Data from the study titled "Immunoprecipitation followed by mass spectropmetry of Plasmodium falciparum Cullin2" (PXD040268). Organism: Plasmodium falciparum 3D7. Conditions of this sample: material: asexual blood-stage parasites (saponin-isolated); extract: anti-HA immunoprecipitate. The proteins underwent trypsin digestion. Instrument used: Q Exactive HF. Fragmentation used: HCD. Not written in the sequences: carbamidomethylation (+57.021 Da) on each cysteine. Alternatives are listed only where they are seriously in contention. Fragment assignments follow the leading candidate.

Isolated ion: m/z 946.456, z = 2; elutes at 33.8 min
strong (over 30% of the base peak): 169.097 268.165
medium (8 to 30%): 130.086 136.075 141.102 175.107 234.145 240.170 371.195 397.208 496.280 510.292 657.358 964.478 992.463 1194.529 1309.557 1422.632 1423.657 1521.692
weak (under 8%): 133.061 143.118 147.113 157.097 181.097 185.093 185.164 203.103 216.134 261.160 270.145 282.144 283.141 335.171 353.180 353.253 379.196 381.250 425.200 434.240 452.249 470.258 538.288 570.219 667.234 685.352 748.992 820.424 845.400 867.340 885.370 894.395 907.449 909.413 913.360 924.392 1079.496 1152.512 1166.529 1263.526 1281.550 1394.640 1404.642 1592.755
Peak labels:
m/z 147.11: y1
m/z 425.20: y3
m/z 538.29: y4
m/z 685.35: y5
m/z 992.46: y8
m/z 1194.53: y10
m/z 1309.56: y11
m/z 1422.63: y12
m/z 1521.69: y13
m/z 1592.76: y14
m/z 845.40: y15++
m/z 203.10: b2
m/z 371.20: b4
m/z 470.26: b5
m/z 130.09: y1-NH3
m/z 1404.64: y12-H2O
m/z 185.09: b2-H2O
m/z 282.14: b3-H2O
m/z 353.18: b4-H2O
m/z 452.25: b5-H2O
m/z 175.11: a2
m/z 268.17: int PAV
m/z 270.15: int TPA
m/z 381.25: int PAVL
m/z 136.08: imm. Y
Putative IDs:
1. TTPAVLDSDGSYFLYN[Deamidated]K (0.95)
Modifications: deamidation on N16; Theoretical neutral mass: 1890.8887 Da; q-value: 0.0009; Stretches of unproven order: S8-D9, G10-Y12, Y15-N16